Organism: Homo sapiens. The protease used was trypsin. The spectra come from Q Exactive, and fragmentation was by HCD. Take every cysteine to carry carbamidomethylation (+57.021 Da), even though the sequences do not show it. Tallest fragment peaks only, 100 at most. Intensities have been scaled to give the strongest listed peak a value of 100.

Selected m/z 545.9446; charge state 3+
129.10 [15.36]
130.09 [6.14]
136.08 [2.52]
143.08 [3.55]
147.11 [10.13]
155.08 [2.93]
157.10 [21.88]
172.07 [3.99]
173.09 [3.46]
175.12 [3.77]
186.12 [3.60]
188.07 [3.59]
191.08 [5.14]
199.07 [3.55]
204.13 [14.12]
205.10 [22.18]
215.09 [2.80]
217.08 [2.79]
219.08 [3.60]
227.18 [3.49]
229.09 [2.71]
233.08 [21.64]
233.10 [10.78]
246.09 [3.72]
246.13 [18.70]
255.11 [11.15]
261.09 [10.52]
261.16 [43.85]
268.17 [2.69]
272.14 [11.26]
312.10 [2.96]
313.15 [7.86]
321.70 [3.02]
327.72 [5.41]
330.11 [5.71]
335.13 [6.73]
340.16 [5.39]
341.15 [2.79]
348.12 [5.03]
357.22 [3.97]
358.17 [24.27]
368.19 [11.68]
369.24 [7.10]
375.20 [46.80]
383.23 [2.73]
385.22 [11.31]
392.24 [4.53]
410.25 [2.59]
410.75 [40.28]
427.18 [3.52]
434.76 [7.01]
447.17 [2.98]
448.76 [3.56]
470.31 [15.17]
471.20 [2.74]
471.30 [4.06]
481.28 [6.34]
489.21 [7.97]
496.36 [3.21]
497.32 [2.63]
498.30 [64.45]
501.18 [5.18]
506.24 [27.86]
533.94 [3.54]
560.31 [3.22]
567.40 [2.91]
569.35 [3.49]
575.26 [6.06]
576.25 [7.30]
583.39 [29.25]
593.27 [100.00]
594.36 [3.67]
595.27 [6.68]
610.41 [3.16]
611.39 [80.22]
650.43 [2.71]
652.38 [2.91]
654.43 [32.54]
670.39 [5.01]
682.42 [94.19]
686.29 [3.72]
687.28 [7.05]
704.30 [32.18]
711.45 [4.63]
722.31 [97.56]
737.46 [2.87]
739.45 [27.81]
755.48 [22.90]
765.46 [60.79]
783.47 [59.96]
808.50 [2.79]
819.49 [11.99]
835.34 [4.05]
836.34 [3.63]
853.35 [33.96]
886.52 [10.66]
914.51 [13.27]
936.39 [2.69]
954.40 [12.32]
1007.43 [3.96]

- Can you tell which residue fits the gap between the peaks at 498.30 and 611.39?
  A residue mass of 113.08, that of leucine or isoleucine (L/I), matches the observed gap of 113.09.

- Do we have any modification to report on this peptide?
  Modifications to report: none.

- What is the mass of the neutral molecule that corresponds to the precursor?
  1634.812 Da = 3 × (m/z − 1.00728).

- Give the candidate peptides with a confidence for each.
  DRLLLATMESMNGGK, probability 99%

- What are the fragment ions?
  593.27 = y6; 722.31 = y7; 682.42 = b6; 611.39 = b5; 498.30 = b4; 765.46 = b7-H2O; 783.47 = b7; 375.20 = y4; 261.16 = y3; 853.35 = y8; 654.43 = a6; 704.30 = y7-H2O; 583.39 = a5; 506.24 = y5; 358.17 = y4-NH3; 755.48 = a7; 205.10 = internal-TM-CO; 129.10 = y1-H2O; 470.31 = a4; 204.13 = y2; 914.51 = b8; 954.40 = y9; 368.19 = b3-NH3; 385.22 = b3; 272.14 = b2; 255.11 = b2-NH3; 233.10 = internal-TM; 886.52 = a8; 261.09 = internal-ME; 147.11 = y1; 489.21 = y5-NH3; 576.25 = y6-NH3; 481.28 = b4-NH3; 130.09 = y1-NH3; 575.26 = y6-H2O; 330.11 = internal-MES-H2O; 191.08 = internal-SM-CO; 348.12 = internal-MES; 392.24 = b7++; 835.34 = y8-H2O; 172.07 = internal-NG; 357.22 = a3; 1007.43 = y10-H2O; 246.09 = internal-MN; 594.36 = b5-NH3; 836.34 = y8-NH3; 186.12 = y2-H2O; 219.08 = internal-SM; 448.76 = b8-H2O++; 199.07 = internal-ES-H2O; 427.18 = y8++; 227.18 = internal-LL; 173.09 = internal-AT; 496.36 = internal-RLLL; 155.08 = internal-AT-H2O; 215.09 = internal-TM-H2O; 217.08 = internal-ES; 383.23 = b7-H2O++; 229.09 = internal-NGG; 936.39 = y9-H2O

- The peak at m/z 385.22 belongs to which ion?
  m/z 385.22: b3, the first 3 residues (DRL), charge 1+.